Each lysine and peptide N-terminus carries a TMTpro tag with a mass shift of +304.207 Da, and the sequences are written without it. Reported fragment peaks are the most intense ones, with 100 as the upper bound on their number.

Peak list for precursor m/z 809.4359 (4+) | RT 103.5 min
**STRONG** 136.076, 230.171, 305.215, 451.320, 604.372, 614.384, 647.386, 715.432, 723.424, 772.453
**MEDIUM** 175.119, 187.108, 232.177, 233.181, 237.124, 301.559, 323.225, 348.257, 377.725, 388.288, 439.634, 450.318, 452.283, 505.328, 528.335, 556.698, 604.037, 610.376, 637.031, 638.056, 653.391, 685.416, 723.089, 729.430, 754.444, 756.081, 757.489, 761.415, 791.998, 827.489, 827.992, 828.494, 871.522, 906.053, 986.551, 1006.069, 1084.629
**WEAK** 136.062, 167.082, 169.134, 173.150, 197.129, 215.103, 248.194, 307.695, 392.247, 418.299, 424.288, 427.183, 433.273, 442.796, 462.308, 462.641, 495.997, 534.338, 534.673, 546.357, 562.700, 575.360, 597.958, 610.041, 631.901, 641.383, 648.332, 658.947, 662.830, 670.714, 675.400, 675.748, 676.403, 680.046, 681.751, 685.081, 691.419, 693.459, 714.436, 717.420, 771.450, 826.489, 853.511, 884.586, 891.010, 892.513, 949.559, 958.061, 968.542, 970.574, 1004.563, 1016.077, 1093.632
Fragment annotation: 136.076 imm. Y, 305.215 cleaved tag, 307.695 y2++, 377.725 y4-H2O++, 424.288 a1+, 439.634 b3+++, 442.796 b2++, 451.320 y1+, 452.283 b1+, 614.384 y2+, 658.947 b3++, 693.459 b4-H3PO4++, 715.432 y3+, 754.444 y4-H2O+, 757.489 b5-H3PO4++, 772.453 y4+, 853.511 y5-H2O+, 871.522 y5+, 884.586 b2+, 968.542 y6-H2O+, 986.551 y6+
Rank 1: FKKS[Phospho]QS[Phospho]IDEIDVGTYK (confidence 99%)
Modifications: phosphorylation on S4 and phosphorylation on S6
Molecular formula: C115[13C]28H234N24[15N]8O46P2
Calculated monoisotopic mass: 3233.7132 Da
Explained intensity: 41%

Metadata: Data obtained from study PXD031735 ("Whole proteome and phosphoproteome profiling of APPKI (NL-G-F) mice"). The analysed material came from Mus musculus. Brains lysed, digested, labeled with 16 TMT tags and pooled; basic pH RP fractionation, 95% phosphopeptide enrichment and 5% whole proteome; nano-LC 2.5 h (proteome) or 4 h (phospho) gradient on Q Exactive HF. For digestion, trypsin was used. Setup: Q Exactive HF, HCD.